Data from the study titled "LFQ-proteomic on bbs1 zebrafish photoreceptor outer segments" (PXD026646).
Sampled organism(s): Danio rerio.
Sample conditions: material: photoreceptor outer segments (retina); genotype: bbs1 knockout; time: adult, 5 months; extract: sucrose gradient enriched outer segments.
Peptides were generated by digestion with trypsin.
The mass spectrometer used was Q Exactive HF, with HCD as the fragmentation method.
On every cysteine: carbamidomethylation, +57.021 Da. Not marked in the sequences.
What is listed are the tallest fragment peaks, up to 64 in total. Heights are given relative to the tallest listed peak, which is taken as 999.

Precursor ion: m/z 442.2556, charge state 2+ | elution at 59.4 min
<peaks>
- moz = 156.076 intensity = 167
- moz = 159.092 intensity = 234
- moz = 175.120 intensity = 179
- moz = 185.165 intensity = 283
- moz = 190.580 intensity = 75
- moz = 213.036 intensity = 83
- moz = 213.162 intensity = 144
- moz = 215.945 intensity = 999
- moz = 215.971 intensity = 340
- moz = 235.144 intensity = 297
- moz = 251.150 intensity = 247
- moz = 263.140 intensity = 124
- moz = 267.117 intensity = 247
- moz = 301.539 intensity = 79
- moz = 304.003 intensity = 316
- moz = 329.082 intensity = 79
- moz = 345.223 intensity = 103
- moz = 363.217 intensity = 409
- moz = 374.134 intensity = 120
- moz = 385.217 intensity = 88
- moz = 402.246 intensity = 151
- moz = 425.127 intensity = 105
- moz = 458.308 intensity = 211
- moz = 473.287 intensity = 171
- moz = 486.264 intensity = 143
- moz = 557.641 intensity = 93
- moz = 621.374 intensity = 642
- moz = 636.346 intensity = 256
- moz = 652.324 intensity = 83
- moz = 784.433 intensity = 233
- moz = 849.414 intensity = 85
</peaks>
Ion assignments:
175.120: y1
235.144: a2
263.140: b2
345.223: y3
458.308: y4
621.374: y5
784.433: y6
Potential peptides: {"VYYIGLR": "99%"}
Calculated monoisotopic mass: 882.4963 Da
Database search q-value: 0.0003
From protein: PITH domain-containing protein 1 (pithd1, Q6NYX8)
Residues: 166-172
Protein's organism: Danio rerio
Precursor neutral mass: 882.497 Da
Order taken from the database: G5-L6